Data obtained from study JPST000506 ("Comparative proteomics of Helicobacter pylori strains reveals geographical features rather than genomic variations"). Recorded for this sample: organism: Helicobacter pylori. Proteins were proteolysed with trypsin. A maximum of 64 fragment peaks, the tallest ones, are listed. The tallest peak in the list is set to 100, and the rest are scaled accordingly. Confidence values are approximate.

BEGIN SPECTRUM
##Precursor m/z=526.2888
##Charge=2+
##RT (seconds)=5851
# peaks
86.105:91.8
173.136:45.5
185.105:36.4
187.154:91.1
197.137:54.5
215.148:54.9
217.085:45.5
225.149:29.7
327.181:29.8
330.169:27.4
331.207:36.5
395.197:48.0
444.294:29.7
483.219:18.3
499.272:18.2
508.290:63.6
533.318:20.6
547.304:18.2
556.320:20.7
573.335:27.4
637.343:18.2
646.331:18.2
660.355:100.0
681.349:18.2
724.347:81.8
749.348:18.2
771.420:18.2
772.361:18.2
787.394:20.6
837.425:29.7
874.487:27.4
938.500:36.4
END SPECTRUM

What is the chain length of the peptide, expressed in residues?
9 amino acid residues.

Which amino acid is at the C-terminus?
Lysine, i.e. K.

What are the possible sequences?
* ITISEIM(+15.99)TK | confident, 99%

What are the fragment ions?
660.355 -> y(6)-CH4SO, 724.347 -> y(6), 508.290 -> y(4), 395.197 -> y(3), 938.500 -> y(8), 837.425 -> y(7), 330.169 -> int ISE, 874.487 -> y(8)-CH4SO

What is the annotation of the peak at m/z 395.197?
The peak at m/z 395.197 comes from y(3), that is, the last 3 residues (MTK), charge 1+.